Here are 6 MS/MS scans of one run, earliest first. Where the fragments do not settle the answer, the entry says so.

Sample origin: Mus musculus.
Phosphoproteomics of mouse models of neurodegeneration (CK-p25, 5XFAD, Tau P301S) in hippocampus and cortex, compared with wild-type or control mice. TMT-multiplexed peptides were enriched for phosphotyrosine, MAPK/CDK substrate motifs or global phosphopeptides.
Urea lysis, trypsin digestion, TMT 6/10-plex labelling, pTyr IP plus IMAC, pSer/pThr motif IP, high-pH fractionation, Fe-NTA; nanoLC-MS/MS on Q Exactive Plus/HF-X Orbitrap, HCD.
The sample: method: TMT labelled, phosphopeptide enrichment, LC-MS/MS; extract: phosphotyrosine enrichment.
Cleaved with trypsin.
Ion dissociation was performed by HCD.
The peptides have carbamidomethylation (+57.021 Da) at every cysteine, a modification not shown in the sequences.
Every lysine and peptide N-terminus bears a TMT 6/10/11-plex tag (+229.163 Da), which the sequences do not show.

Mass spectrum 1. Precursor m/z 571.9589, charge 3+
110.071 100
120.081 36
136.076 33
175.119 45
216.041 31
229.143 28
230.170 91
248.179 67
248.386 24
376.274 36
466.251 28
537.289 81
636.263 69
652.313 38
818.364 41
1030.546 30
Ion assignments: 175.119 is y1, 466.251 is y4, 537.289 is y5, 652.313 is y6, 636.263 is b2, 818.364 is b4-H2O, 110.071 is immonium H, 136.076 is immonium Y, 216.041 is immonium Y(ph), 230.170 is tag ion
Rank 1: YY(+79.97)VTIIDAPGHR 90%
Calculated mass: 1712.8490 Da; Precursor error: +3.4 ppm; Explained intensity: 72%; Cleavages seen: 5 of 11

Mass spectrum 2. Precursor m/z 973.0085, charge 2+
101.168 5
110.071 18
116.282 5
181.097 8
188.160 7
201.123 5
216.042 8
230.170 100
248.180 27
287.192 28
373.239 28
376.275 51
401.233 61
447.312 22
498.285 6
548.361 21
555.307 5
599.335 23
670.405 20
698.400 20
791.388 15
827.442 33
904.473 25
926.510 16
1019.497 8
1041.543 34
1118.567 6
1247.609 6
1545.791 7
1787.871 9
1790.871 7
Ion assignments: 376.275 is y1, 447.312 is y2, 548.361 is y3, 791.388 is y4, 904.473 is y5, 1019.497 is y6, 1118.567 is y7, 1247.609 is y8, 287.192 is b1, 401.233 is b2, 498.285 is b3, 599.335 is b4, 698.400 is b5, 827.442 is b6, 926.510 is b7, 1041.543 is b8, 373.239 is a2, 670.405 is a5, 201.123 is internal TV, 216.042 is immonium Y(ph), 230.170 is tag ion
Rank 1: GNPTVEVDLY(+79.97)TAK 99%
Calculated mass: 1944.0011 Da; Precursor error: +0.7 ppm; Explained intensity: 84%; Cleavages seen: 12 of 12

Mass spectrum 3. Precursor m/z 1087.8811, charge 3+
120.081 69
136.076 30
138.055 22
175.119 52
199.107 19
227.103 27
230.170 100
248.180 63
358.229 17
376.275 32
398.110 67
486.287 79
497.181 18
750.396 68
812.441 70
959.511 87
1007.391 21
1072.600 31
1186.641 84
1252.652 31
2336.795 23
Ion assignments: 175.119 is y1, 750.396 is y6, 1252.652 is y11, 358.229 is b1, 486.287 is b2, 812.441 is b5, 959.511 is b6, 1072.600 is b7, 1186.641 is b8, 199.107 is internal PT, 227.103 is internal PE, 398.110 is internal PGY(+79.97), 497.181 is internal PGY(+79.97)V, 120.081 is immonium F, 136.076 is immonium Y, 230.170 is tag ion
Rank 1: QQPTQFINPETPGY(+79.97)VGFANLPNQVHR 60%; or QQPTQFINPET(+79.97)PGYVGFANLPNQVHR 30%
Localization is not certain.

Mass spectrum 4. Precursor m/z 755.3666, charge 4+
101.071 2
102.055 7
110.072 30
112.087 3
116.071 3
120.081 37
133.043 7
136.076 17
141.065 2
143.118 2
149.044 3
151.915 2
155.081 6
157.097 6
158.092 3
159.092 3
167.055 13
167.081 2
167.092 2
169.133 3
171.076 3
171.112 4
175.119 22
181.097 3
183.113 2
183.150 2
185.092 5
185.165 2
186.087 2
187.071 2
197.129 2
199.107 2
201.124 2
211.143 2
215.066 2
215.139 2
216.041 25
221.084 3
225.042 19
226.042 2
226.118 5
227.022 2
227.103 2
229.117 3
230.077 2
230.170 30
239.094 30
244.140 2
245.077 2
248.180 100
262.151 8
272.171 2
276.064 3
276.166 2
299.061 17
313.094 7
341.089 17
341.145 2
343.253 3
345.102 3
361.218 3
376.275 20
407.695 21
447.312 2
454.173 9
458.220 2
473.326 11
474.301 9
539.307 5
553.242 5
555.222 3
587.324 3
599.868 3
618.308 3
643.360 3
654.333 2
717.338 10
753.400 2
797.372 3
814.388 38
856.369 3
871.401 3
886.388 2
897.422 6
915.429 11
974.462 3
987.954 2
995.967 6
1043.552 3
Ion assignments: 175.119 is y1, 276.166 is y2, 474.301 is y4, 717.338 is y5, 814.388 is y6, 407.695 is y6²⁺, 915.429 is y7, 458.220 is y7²⁺, 343.253 is b1, 158.092 is y1-NH3, 797.372 is y6-NH3, 897.422 is y7-H2O, 599.868 is b9-H2O²⁺, 112.087 is immonium R-NH3, 120.081 is immonium F, 133.043 is immonium C(cam), 136.076 is immonium Y, 216.041 is immonium Y(ph), 230.170 is tag ion
Rank 1: ILDFGLARTACTNFM(+15.99)M(+15.99)TPY(+79.97)VVTR 90%
Calculated mass: 3017.4417 Da; Precursor error: -1.5 ppm; Explained intensity: 36%; Cleavages seen: 7 of 22

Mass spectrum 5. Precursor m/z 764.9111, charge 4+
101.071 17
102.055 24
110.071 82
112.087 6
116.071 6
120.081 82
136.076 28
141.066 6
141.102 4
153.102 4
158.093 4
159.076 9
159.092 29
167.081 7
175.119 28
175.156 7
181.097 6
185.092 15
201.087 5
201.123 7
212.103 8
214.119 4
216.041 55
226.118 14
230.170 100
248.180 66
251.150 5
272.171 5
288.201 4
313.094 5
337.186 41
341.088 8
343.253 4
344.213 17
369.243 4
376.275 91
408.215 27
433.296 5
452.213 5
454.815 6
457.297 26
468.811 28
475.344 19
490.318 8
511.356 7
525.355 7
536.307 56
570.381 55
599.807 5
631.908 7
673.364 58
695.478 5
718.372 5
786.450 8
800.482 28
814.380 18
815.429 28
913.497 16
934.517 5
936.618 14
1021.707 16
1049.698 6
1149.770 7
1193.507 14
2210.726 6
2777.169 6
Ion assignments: 376.275 is y1, 536.307 is y2, 673.364 is y3, 337.186 is y3²⁺, 786.450 is y4, 695.478 is b4, 936.618 is b6, 468.811 is b6²⁺, 1049.698 is b7, 525.355 is b7²⁺, 631.908 is b9²⁺, 1021.707 is a7, 101.071 is immonium Q, 102.055 is immonium E, 110.071 is immonium H, 112.087 is immonium R-NH3, 120.081 is immonium F, 136.076 is immonium Y, 216.041 is immonium Y(ph), 230.170 is tag ion
Rank 1: RPLVLQLVNSTTEY(+79.97)AEFLHCK 70%; or RPLVLQLVNS(+79.97)TTEYAEFLHCK 10%; or RPLVLQLVNST(+79.97)TEYAEFLHCK 5%; or RPLVLQLVNSTT(+79.97)EYAEFLHCK 5%
Localization is not certain.

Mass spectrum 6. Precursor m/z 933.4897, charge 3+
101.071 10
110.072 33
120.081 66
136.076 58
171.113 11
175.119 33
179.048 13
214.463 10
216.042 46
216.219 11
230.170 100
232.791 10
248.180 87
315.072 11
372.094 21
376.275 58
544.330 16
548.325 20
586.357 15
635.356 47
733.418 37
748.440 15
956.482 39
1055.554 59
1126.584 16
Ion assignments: 376.275 is y1, 548.325 is y3, 635.356 is y4, 748.440 is y5, 544.330 is b3, 956.482 is b7, 1055.554 is b8, 1126.584 is b9, 372.094 is internal AY(+79.97)G, 101.071 is immonium Q, 136.076 is immonium Y, 216.042 is immonium Y(ph), 230.170 is tag ion
Rank 1: SINPDEAVAY(+79.97)GAAVQAAILSGDK 90%
Calculated mass: 2797.4305 Da; Precursor error: +6.0 ppm; Explained intensity: 60%; Cleavages seen: 8 of 22